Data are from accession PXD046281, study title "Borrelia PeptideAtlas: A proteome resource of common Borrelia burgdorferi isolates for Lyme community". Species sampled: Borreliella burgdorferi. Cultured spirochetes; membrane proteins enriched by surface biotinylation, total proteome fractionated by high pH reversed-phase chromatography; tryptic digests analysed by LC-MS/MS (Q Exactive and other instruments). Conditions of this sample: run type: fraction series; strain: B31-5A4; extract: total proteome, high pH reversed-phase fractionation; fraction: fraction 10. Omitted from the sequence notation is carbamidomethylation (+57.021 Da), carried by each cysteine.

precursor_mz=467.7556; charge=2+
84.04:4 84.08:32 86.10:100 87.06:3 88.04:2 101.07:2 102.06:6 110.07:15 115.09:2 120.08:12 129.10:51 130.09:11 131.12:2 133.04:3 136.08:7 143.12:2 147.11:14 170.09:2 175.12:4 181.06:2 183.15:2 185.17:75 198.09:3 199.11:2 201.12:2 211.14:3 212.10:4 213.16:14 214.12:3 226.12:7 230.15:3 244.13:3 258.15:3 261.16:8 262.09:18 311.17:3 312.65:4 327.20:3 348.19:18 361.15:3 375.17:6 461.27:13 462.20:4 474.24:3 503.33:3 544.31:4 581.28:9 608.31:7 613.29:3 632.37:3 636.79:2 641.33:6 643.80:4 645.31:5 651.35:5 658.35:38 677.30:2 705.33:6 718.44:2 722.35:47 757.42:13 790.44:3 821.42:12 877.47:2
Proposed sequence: LVNM[+15.9949]LSNK
Confidence: confident
Competing matches: n/a
Modifications: oxidation on M4
Molecular formula: C39H71N11O13S
Mass error: +1.4 ppm
Bonds covered: 7 of 7
Precursor neutral mass: 933.497 Da
Residues whose order the peaks leave open: none
Fragment annotation: 86.10 = imm. L/I; 185.17 = a2; 129.10 = y1-H2O; 722.35 = y6; 658.35 = y6-CH4SO; 84.08 = imm. K-NH3; 348.19 = y3; 262.09 = NM[+15.9949] internal; 213.16 = b2; 147.11 = y1; 461.27 = y4; 757.42 = y7-CH4SO; 821.42 = y7; 130.09 = y1-NH3; 261.16 = y2; 608.31 = y5; 375.17 = NM[+15.9949]L internal; 705.33 = y6-NH3; 544.31 = y5-CH4SO; 462.20 = NM[+15.9949]LS internal; 361.15 = VNM[+15.9949] internal; 244.13 = y2-NH3; 327.20 = b3; 87.06 = imm. N; 474.24 = b4; 214.12 = VN internal; 201.12 = LS internal